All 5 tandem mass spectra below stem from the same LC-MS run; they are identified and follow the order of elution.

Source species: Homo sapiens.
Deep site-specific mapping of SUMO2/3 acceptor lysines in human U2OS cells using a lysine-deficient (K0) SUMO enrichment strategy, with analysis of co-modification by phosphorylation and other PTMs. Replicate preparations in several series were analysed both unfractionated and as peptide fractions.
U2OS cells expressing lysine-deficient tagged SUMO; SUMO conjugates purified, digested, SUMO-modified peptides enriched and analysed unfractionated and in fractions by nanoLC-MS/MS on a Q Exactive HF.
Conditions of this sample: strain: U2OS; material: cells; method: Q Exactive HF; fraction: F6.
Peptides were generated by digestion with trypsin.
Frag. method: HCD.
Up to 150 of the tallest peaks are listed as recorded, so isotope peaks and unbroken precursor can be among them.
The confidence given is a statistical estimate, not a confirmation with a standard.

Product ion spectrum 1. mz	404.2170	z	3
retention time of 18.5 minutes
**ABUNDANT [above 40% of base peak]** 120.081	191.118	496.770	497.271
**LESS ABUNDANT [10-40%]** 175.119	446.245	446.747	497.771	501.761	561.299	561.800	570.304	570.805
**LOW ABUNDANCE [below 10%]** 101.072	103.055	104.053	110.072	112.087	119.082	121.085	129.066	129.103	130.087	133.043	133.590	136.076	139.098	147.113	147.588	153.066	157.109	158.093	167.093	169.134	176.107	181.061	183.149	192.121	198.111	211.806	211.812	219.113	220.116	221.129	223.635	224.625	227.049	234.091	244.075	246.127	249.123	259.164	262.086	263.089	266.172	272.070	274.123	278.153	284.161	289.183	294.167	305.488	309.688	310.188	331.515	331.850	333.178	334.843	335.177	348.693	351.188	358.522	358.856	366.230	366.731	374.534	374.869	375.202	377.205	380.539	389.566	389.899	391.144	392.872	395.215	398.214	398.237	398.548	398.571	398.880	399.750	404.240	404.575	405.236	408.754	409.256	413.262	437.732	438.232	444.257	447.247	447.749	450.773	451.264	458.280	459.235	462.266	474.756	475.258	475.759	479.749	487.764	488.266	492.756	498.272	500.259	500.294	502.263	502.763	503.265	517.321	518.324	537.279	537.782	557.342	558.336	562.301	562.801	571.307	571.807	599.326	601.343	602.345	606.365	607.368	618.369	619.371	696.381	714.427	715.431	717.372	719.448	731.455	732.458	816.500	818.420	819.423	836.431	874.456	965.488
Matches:
  AFTC[Carbamidomethyl]ITSVRR: 0.99
Monoisotopic mass: 1209.6288 Da; Neutral mass: 1209.629 Da
Marked peaks: y8^2+ = 496.770, imm F = 120.081, y8^2+ isotope = 497.271, a2 = 191.118, y7^2+ = 446.245, y9^2+ = 570.304, y8^2+ 2nd isotope = 497.771, y7^2+ isotope = 446.747, y1 = 175.119, y9^2+ isotope = 570.805, y9-H2O^2+ = 561.299, y9-H2O^2+ isotope = 561.800, b2 = 219.113, y6^2+ = 366.230, y5-NH3 = 601.343, int(TC[Carbamidomethyl]) = 262.086, imm F isotope = 121.085, precursor-H2O^3+ isotope = 398.548, precursor-H2O^3+ = 398.214, y5 = 618.369, y8-H2O^2+ = 487.764, y5^2+ = 309.688, y6-NH3 = 714.427, a2 isotope = 192.121, y8^2+ 3rd isotope = 498.272, y9^2+ 2nd isotope = 571.307, y6^2+ isotope = 366.731, y4-NH3 = 500.294, int(C[Carbamidomethyl]I-CO) = 246.127, y7^2+ 2nd isotope = 447.247, y9-H2O^2+ 2nd isotope = 562.301, imm R-NH3 = 112.087, y5-NH3 isotope = 602.345, int(FT-CO) = 221.129, y6-NH3 isotope = 715.431, y6 = 731.455, y4 = 517.321, imm C(cam) = 133.043, y7-NH3^2+ = 437.732, int(TC[Carbamidomethyl]-CO) = 234.091, int(FT) = 249.123, y8-H2O^2+ isotope = 488.266, b2 isotope = 220.116, y5 isotope = 619.371, precursor-H2O^3+ 2nd isotope = 398.880, y4^2+ = 259.164, y9^2+ 3rd isotope = 571.807, y5^2+ isotope = 310.188, y7-NH3 = 874.456, y6 isotope = 732.458, y1-H2O = 157.109, int(C[Carbamidomethyl]I) = 274.123, y8^3+ = 331.515, y3-NH3 = 413.262, int(TSVR) = 444.257, y9-H2O^2+ 3rd isotope = 562.801, y7^2+ 3rd isotope = 447.749, y9^3+ = 380.539, y1-NH3 = 158.093, int(TC[Carbamidomethyl]) isotope = 263.089, int(TC[Carbamidomethyl]-H2O) = 244.075, y4 isotope = 518.324, y7-NH3^2+ isotope = 438.232

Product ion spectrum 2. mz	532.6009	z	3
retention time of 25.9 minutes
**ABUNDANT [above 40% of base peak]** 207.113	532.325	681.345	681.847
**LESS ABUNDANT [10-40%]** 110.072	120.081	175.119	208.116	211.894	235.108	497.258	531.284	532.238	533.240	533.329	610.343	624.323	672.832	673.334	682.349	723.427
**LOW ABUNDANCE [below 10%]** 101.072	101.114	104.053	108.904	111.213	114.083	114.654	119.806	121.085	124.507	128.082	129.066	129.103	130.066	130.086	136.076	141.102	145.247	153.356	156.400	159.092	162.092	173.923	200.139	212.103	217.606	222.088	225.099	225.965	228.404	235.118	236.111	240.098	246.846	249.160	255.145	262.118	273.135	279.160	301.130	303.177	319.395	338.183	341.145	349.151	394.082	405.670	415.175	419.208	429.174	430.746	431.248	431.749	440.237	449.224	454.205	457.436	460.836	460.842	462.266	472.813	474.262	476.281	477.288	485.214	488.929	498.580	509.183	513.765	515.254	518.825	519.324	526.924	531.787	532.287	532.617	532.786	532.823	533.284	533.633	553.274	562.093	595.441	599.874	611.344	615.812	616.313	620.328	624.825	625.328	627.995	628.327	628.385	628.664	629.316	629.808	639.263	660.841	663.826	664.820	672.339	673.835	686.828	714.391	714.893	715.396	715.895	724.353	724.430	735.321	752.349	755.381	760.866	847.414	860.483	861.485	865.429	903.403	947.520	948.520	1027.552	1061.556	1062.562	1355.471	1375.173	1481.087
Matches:
  SFNWNSHLIGHQR: 0.99
Monoisotopic mass: 1594.7753 Da; Neutral mass: 1594.781 Da
Marked peaks: a2 = 207.113, y11^2+ = 681.345, y11^2+ isotope = 681.847, imm F = 120.081, imm H = 110.072, y11-NH3^2+ = 672.832, y5 = 610.343, y4 = 497.258, y10^2+ = 624.323, y6 = 723.427, y11^2+ 2nd isotope = 682.349, b2 = 235.108, y11-NH3^2+ isotope = 673.334, y1 = 175.119, a2 isotope = 208.116, y10^2+ isotope = 624.825, y10^2+ 2nd isotope = 625.328, y8 = 947.520, y7 = 860.483, int(NW-CO) = 273.135, y9 = 1061.556, int(NW) = 301.130, y10-NH3^2+ isotope = 616.313, y5 isotope = 611.344, y8^2+ = 474.262, y11-NH3^2+ 2nd isotope = 673.835, imm W = 159.092, y2 = 303.177, y10-NH3^2+ = 615.812, y7^2+ = 430.746, y8 isotope = 948.520, y6 isotope = 724.430, y3 = 440.237, y9 isotope = 1062.562, precursor-NH3^3+ = 526.924, imm Q = 101.072, int(SH) = 225.099, int(FN) = 262.118, y7 isotope = 861.485, b8-NH3^2+ = 485.214, b2 isotope = 236.111, b3 = 349.151, y11-H2O^2+ = 672.339, imm F isotope = 121.085, int(SHL) = 338.183, int(NWN) = 415.175, y7^2+ isotope = 431.248

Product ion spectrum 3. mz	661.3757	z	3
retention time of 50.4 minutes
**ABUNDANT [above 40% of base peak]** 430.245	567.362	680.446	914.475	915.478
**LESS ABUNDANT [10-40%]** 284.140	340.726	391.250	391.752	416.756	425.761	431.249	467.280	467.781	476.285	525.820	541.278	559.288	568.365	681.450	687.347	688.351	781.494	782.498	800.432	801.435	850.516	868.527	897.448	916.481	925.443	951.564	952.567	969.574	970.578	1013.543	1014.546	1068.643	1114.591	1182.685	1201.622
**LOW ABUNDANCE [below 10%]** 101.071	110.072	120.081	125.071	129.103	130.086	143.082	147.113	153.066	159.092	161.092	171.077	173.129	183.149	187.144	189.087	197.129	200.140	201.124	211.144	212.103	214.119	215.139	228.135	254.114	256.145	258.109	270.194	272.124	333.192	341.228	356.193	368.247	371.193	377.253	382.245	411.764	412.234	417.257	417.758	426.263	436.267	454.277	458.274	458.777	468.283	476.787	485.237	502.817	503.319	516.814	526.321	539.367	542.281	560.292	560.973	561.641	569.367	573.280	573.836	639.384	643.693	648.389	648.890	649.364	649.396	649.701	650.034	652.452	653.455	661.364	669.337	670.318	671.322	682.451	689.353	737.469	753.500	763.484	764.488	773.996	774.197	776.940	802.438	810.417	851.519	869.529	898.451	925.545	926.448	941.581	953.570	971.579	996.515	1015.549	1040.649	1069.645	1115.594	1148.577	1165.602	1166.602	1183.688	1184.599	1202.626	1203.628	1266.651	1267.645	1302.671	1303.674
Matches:
  RLPSILTSTVNLQEPWK: 0.99
Monoisotopic mass: 1981.0997 Da; Neutral mass: 1981.105 Da
Marked peaks: y7 = 914.475, b5 = 567.362, b6 = 680.446, y3 = 430.245, y7 isotope = 915.478, b7^2+ = 391.250, y8 = 1013.543, y5 = 687.347, b9-H2O = 951.564, b7 = 781.494, y6 = 800.432, b6 isotope = 681.450, b9 = 969.574, b5 isotope = 568.365, y4 = 559.288, y8 isotope = 1014.546, y4-H2O = 541.278, b7^2+ isotope = 391.752, b8-H2O = 850.516, b9-H2O isotope = 952.567, y7 2nd isotope = 916.481, b9-H2O^2+ = 476.285, y9 = 1114.591, b6^2+ = 340.726, b8 = 868.527, y10 = 1201.622, y5 isotope = 688.351, y3 isotope = 431.249, y6 isotope = 801.435, b9 isotope = 970.578, int(PW) = 284.140, y7-NH3 = 897.448, b10 = 1068.643, b7 isotope = 782.498, b11 = 1182.685, b10-H2O^2+ = 525.820, b8-H2O^2+ = 425.761, b4 = 454.277, b12^2+ = 648.389, y11 = 1302.671, a5 = 539.367, y9 isotope = 1115.594, y10 isotope = 1202.626, b7-H2O^2+ = 382.245, int(TS-H2O) = 171.077, b7-H2O = 763.484, y1 = 147.113, y5-NH3 = 670.318, b11 isotope = 1183.688, a6 = 652.452, b9-H2O^2+ isotope = 476.787, b12^2+ isotope = 648.890, y11 isotope = 1303.674, b8-H2O isotope = 851.519, y2 = 333.192, b8 isotope = 869.529, y5-H2O = 669.337, b10-H2O^2+ isotope = 526.321, int(SI-CO) = 173.129, y8 2nd isotope = 1015.549, y8-NH3 = 996.515, y7-NH3 isotope = 898.451, b8-H2O^2+ isotope = 426.263, b10 isotope = 1069.645, int(LT-CO) = 187.144, y4 isotope = 560.292, a9 = 941.581, a7 = 753.500, int(VN) = 214.119, int(NL-CO) = 200.140, int(SI) = 201.124, y4-H2O isotope = 542.281, y1-NH3 = 130.086, b6^2+ isotope = 341.228, b6 2nd isotope = 682.451, a10 = 1040.649, int(TS) = 189.087, b12^2+ 2nd isotope = 649.396, b5 2nd isotope = 569.367, imm W = 159.092, int(PW-CO) = 256.145, int(LT) = 215.139, b2 = 270.194, y6 2nd isotope = 802.438, b9-H2O 2nd isotope = 953.570, y1-H2O = 129.103, b7-H2O isotope = 764.488, y5-NH3 isotope = 671.322, b4-H2O = 436.267, int(TS-CO) = 161.092, y3-H2O = 412.234, b9 2nd isotope = 971.579, int(LT-H2O) = 197.129, imm Q = 101.071, int(NL) = 228.135, int(NLQ) = 356.193, y10-NH3 = 1184.599, int(LP-CO) = 183.149, int(LP) = 211.144, a6 isotope = 653.455, int(NLQE) = 485.237, int(QE) = 258.109, b12-H2O^2+ = 639.384, b14^2+ = 776.940, int(LQE) = 371.193, y5 2nd isotope = 689.353, y10 2nd isotope = 1203.628

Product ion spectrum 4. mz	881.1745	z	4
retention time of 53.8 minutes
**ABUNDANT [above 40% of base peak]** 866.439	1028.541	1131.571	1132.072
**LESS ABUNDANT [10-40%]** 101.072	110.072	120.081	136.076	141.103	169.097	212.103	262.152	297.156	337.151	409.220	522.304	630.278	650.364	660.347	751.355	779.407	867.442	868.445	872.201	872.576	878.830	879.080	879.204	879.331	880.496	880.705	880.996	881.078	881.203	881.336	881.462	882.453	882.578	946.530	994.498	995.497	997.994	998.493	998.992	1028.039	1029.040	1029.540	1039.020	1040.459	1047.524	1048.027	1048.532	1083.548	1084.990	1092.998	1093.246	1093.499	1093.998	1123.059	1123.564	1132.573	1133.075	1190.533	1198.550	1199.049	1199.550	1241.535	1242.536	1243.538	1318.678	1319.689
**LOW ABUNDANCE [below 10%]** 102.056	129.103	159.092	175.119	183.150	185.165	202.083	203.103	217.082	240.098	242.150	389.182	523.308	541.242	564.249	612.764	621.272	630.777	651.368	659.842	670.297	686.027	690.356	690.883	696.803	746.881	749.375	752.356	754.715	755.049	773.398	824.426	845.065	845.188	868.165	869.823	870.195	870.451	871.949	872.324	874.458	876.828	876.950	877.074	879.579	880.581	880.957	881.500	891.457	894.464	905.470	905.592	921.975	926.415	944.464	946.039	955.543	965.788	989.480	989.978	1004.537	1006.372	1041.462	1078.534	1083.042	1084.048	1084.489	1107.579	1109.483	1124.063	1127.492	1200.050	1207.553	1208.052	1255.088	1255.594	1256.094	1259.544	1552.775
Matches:
  EPQGFHFTNSNPAVSAFHSFPNLQSEQLFSR with an M+1 precursor: 0.90
Monoisotopic mass: 3519.6596 Da; Neutral mass: 3520.669 Da (M+1 peak)
Marked peaks: y7 = 866.439, y20^2+ isotope = 1132.072, y20^2+ = 1131.571, y7 isotope = 867.442, y8 = 994.498, b11-H2O = 1241.535, y20^2+ 2nd isotope = 1132.573, y18^2+ isotope = 1048.027, y17^2+ isotope = 998.493, b22-NH3^2+ = 1199.049, y5 = 650.364, b22-NH3^2+ isotope = 1199.550, y18^2+ = 1047.524, y3 = 409.220, b11-H2O isotope = 1242.536, y17^2+ = 997.994, y11 = 1318.678, y4 = 522.304, imm Q = 101.072, y6 = 779.407, imm F = 120.081, int(PA) = 169.097, y20^2+ 3rd isotope = 1133.075, y18^2+ 2nd isotope = 1048.532, y8 isotope = 995.497, b22-H2O^2+ = 1198.550, int(NP) = 212.103, y11 isotope = 1319.689, y19^2+ isotope = 1083.548, y17^2+ 2nd isotope = 998.992, b3-H2O = 337.151, y20-NH3^2+ = 1123.059, b9-H2O = 1040.459, imm H = 110.072, y11^2+ isotope = 660.347, y7 2nd isotope = 868.445, y2 = 262.152, b20-H2O^2+ = 1092.998, int(PA-CO) = 141.103, b20-H2O^2+ isotope = 1093.499, y20-NH3^2+ isotope = 1123.564, b11^2+ = 630.278, y18-NH3^2+ = 1039.020, b20-H2O^2+ 2nd isotope = 1093.998, b11-H2O 2nd isotope = 1243.538, b11 = 1259.544, b10-H2O = 1127.492, b8-H2O = 926.415, int(NS) = 202.083, b23-H2O^2+ isotope = 1255.594, y1 = 175.119, b22^2+ isotope = 1208.052, y11^2+ = 659.842, y20^3+ isotope = 755.049, y20^3+ = 754.715, b23-H2O^2+ = 1255.088, b11-H2O^2+ = 621.272, y19^2+ = 1083.042, y5 isotope = 651.368, b22-NH3^2+ 2nd isotope = 1200.050, int(LQ) = 242.150, int(SE) = 217.082, y20-NH3^2+ 2nd isotope = 1124.063, y19^2+ 2nd isotope = 1084.048, y17-NH3^2+ isotope = 989.978, y4 isotope = 523.308, y17-NH3^2+ = 989.480, b11^2+ isotope = 630.777, b22^2+ = 1207.553, b10-H2O^2+ = 564.249, b5-H2O = 541.242, b9-H2O isotope = 1041.462, a1 = 102.056, y9 = 1107.579, y13 = 1552.775, b23-H2O^2+ 2nd isotope = 1256.094

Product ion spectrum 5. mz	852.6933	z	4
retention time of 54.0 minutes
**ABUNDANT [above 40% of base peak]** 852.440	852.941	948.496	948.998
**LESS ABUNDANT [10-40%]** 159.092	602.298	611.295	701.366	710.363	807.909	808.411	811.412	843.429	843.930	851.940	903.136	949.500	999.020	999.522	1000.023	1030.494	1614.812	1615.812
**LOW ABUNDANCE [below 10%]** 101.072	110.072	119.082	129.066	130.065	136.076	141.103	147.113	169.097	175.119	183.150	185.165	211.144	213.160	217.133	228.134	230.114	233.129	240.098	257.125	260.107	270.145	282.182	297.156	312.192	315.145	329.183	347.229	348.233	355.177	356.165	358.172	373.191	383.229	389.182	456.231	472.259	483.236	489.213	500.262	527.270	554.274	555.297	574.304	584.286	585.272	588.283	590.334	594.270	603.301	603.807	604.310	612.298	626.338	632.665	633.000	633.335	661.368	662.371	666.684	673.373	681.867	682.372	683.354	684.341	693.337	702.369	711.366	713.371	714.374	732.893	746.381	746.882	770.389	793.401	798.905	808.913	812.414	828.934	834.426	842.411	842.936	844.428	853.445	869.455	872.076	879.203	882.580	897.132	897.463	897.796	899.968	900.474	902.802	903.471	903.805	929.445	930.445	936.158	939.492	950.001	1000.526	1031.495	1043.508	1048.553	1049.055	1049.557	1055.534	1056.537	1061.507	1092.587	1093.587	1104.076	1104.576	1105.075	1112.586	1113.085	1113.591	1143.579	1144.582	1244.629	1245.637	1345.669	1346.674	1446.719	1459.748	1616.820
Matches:
  TQQMLVPAWQQVTPLAPATTTLTSESVAGSHR with an M+1 precursor: 0.90
Monoisotopic mass: 3405.7351 Da; Neutral mass: 3406.744 Da (M+1 peak)
Marked peaks: precursor^4+ = 852.440, y19^2+ = 948.496, y19^2+ isotope = 948.998, y20^2+ isotope = 999.522, y16^2+ = 807.909, y16^2+ isotope = 808.411, y20^2+ = 999.020, b6 = 701.366, y19^2+ 2nd isotope = 949.500, y17^2+ = 843.429, int(PAWQQ) = 611.295, y20^2+ 2nd isotope = 1000.023, int(PAWQQV) = 710.363, y16 = 1614.812, y17^2+ isotope = 843.930, b5 = 602.298, y10 = 1030.494, y26^3+ isotope = 903.136, y16 isotope = 1615.812, imm W = 159.092, int(PAWQ) = 483.236, b2 = 230.114, b6 isotope = 702.369, y26^3+ 2nd isotope = 903.471, y5 = 527.270, b3 = 358.172, y9 = 929.445, y26^3+ = 902.802, y16^2+ 2nd isotope = 808.913, y17^2+ 2nd isotope = 844.428, int(PLA) = 282.182, imm Q = 101.072, b6-H2O = 683.354, b4 = 489.213, y10 isotope = 1031.495, y21^2+ = 1048.553, y4 = 456.231, y12 = 1244.629, int(TPLA) = 383.229, int(PAWQQV) isotope = 711.366, int(PAWQQ) isotope = 612.298, int(LV-CO) = 185.165, y7 = 713.371, y11 = 1143.579, y22^2+ isotope = 1113.085, b8 = 869.455, int(QML) = 373.191, y26^3+ 3rd isotope = 903.805, int(PAW) = 355.177, int(QQ) = 257.125, y20^2+ 3rd isotope = 1000.526, y19^2+ 3rd isotope = 950.001, int(PL) = 211.144, y16 2nd isotope = 1616.820, y21^2+ isotope = 1049.055, y1 = 175.119, int(PL-CO) = 183.150, y8 = 842.411, b5 isotope = 603.301, int(PA) = 169.097, int(WQ) = 315.145, b6-NH3 = 684.341, y9 isotope = 930.445, y19^3+ isotope = 633.000, y21^2+ 2nd isotope = 1049.557, b5-H2O = 584.286, y19^3+ = 632.665, y13 = 1345.669, int(QMLV) = 472.259, int(PA-CO) = 141.103, y19^3+ 2nd isotope = 633.335, y22^2+ 2nd isotope = 1113.591, y11 isotope = 1144.582, y7 isotope = 714.374, int(QV) = 228.134, imm H = 110.072, b5 2nd isotope = 604.310, y16-H2O^2+ = 798.905, y19-H2O^2+ = 939.492, y22-NH3^2+ isotope = 1104.576, b9 = 1055.534, y13 isotope = 1346.674, int(LV) = 213.160, int(QM) = 260.107, y14 = 1446.719, y18^2+ = 899.968, y18^2+ isotope = 900.474, y22-NH3^2+ 2nd isotope = 1105.075, y22^2+ = 1112.586, y6 = 626.338, a5 = 574.304, a6 = 673.373, y17-H2O^2+ = 834.426, int(AG) = 129.066, int(QVT) = 329.183, int(TPL) = 312.192, b9 isotope = 1056.537, y12 isotope = 1245.637, y22-NH3^2+ = 1104.076, int(PAT) = 270.145, b5-NH3 = 585.272